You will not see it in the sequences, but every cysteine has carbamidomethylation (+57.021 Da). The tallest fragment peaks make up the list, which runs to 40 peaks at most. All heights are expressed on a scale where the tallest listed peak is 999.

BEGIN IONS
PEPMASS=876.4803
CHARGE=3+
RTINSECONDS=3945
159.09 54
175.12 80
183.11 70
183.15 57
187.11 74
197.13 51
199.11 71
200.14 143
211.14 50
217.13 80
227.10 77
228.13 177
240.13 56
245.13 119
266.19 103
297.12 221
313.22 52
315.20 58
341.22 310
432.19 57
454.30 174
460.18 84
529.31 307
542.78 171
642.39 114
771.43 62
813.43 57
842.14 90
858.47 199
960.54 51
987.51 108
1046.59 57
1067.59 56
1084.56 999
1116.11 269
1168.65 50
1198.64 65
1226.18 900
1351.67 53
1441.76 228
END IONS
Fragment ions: 175.12 y1; 183.15 LP-CO internal; 187.11 VS internal; 197.13 PV internal; 199.11 TP internal; 200.14 a2; 211.14 LP internal; 217.13 PF-CO internal; 227.10 PE internal; 228.13 b2; 245.13 PF internal; 313.22 a3; 341.22 b3; 454.30 b4; 529.31 y5; 542.78 y10++; 642.39 y6; 771.43 y7; 813.43 y15-H2O++; 858.47 y8; 987.51 y9; 1084.56 y10; 1168.65 b12-H2O; 1441.76 y13
Suggested sequence: NLLIIGTTGTTTPFLPESELPVSAR
Conf.: 90%
Chemical formula: C118H195N29O38; Error: -1.0 ppm; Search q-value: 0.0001; Source protein: AT13091p (rngo, Q9VXF9); Residues the ladder does not order: N1-L2, I5-T12, P13-L15, P21-A24

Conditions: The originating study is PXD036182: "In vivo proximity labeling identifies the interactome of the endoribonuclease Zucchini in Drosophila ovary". Sample: Drosophila melanogaster. Enzyme: trypsin. Spectra were recorded on Orbitrap Eclipse using HCD fragmentation.